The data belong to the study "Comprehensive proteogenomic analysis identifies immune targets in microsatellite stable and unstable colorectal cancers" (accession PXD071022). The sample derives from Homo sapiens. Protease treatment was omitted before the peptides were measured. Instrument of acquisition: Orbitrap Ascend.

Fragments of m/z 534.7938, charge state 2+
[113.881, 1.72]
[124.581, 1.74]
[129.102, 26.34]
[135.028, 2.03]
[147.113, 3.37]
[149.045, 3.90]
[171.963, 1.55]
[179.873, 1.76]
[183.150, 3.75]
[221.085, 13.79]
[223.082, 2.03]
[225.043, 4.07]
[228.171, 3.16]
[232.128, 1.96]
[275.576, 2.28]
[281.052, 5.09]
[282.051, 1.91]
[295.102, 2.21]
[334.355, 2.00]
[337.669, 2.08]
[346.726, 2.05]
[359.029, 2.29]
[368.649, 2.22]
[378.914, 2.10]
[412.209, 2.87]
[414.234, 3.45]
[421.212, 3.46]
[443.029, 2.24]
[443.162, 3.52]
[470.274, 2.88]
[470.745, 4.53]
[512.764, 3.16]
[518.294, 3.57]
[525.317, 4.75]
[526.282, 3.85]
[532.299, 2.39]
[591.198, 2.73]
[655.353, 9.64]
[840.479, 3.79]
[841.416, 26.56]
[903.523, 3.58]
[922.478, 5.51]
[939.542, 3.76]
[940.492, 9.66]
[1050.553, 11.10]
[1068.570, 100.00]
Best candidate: KVADHSGQVK (prob. 0.99)
Modified residues: none
Formula: C45H77N15O15
Calculated mass: 1067.5724 Da
Precursor mass error: +0.6 ppm
Cleavages seen: 6 of 9
Protein match: COMM domain-containing protein 6 (COMMD6, Q7Z4G1)
Location: 48-57
Taxon: Homo sapiens
Observed mass: 1067.573 Da
Ion assignments: 129.102 y1-H2O; 147.113 y1; 228.171 b2; 412.209 b8(2+); 414.234 b4; 421.212 y8(2+); 470.745 y9(2+); 518.294 y5; 526.282 p-NH3(2+); 655.353 y6; 841.416 y8; 922.478 b9; 940.492 y9